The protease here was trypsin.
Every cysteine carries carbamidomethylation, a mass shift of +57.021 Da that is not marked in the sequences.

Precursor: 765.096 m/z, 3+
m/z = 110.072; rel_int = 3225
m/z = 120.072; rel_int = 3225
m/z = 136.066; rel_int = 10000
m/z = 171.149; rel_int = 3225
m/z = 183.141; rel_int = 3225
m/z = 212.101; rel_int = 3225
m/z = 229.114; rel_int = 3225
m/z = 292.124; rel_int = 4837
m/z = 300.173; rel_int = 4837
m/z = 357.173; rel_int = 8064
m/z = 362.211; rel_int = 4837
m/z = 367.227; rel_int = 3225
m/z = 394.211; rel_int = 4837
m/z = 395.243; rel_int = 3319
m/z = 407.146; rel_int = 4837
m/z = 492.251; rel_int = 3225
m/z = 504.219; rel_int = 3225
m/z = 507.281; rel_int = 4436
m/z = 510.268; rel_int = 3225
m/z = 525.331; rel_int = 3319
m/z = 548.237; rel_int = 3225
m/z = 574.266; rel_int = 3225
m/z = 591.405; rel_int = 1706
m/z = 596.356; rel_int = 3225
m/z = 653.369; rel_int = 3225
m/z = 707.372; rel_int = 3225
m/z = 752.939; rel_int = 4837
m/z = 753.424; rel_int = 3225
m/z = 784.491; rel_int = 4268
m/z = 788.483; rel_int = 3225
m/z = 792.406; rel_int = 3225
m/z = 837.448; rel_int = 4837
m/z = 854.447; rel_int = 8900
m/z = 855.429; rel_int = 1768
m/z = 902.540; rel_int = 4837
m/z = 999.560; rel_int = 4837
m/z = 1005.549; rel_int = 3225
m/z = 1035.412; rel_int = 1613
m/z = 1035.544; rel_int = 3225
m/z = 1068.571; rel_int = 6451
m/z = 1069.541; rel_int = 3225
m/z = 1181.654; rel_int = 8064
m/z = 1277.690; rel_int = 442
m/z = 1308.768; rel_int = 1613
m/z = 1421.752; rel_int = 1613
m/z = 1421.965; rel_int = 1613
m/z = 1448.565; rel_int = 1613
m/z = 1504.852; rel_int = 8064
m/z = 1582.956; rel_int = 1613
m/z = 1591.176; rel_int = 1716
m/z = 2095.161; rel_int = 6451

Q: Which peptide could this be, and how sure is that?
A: VVYQDLAPLILTIEEAIQHK, very strong

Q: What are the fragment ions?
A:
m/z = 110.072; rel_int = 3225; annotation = immonium H
m/z = 120.072; rel_int = 3225; annotation = ?
m/z = 136.066; rel_int = 10000; annotation = ?
m/z = 171.149; rel_int = 3225; annotation = a2
m/z = 183.141; rel_int = 3225; annotation = ?
m/z = 212.101; rel_int = 3225; annotation = ?
m/z = 229.114; rel_int = 3225; annotation = ?
m/z = 292.124; rel_int = 4837; annotation = ?
m/z = 300.173; rel_int = 4837; annotation = ?
m/z = 357.173; rel_int = 8064; annotation = ?
m/z = 362.211; rel_int = 4837; annotation = b3
m/z = 367.227; rel_int = 3225; annotation = ?
m/z = 394.211; rel_int = 4837; annotation = ?
m/z = 395.243; rel_int = 3319; annotation = ?
m/z = 407.146; rel_int = 4837; annotation = ?
m/z = 492.251; rel_int = 3225; annotation = ?
m/z = 504.219; rel_int = 3225; annotation = ?
m/z = 507.281; rel_int = 4436; annotation = ?
m/z = 510.268; rel_int = 3225; annotation = ?
m/z = 525.331; rel_int = 3319; annotation = y4
m/z = 548.237; rel_int = 3225; annotation = ?
m/z = 574.266; rel_int = 3225; annotation = ?
m/z = 591.405; rel_int = 1706; annotation = ?
m/z = 596.356; rel_int = 3225; annotation = y5
m/z = 653.369; rel_int = 3225; annotation = ?
m/z = 707.372; rel_int = 3225; annotation = y6-18
m/z = 752.939; rel_int = 4837; annotation = y13^2
m/z = 753.424; rel_int = 3225; annotation = ?
m/z = 784.491; rel_int = 4268; annotation = ?
m/z = 788.483; rel_int = 3225; annotation = y14^2
m/z = 792.406; rel_int = 3225; annotation = ?
m/z = 837.448; rel_int = 4837; annotation = y7-17
m/z = 854.447; rel_int = 8900; annotation = y7
m/z = 855.429; rel_int = 1768; annotation = ?
m/z = 902.540; rel_int = 4837; annotation = y16^2
m/z = 999.560; rel_int = 4837; annotation = b9
m/z = 1005.549; rel_int = 3225; annotation = ?
m/z = 1035.412; rel_int = 1613; annotation = ?
m/z = 1035.544; rel_int = 3225; annotation = ?
m/z = 1068.571; rel_int = 6451; annotation = y9
m/z = 1069.541; rel_int = 3225; annotation = ?
m/z = 1181.654; rel_int = 8064; annotation = y10
m/z = 1277.690; rel_int = 442; annotation = y11-17
m/z = 1308.768; rel_int = 1613; annotation = b12-18
m/z = 1421.752; rel_int = 1613; annotation = ?
m/z = 1421.965; rel_int = 1613; annotation = ?
m/z = 1448.565; rel_int = 1613; annotation = ?
m/z = 1504.852; rel_int = 8064; annotation = y13
m/z = 1582.956; rel_int = 1613; annotation = ?
m/z = 1591.176; rel_int = 1716; annotation = ?
m/z = 2095.161; rel_int = 6451; annotation = y18

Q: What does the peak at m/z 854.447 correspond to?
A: m/z 854.447 is labelled y7, which refers to the last 7 residues (EEAIQHK), charge 1+.

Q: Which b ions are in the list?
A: b3 and b9.

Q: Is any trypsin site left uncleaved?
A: There are none.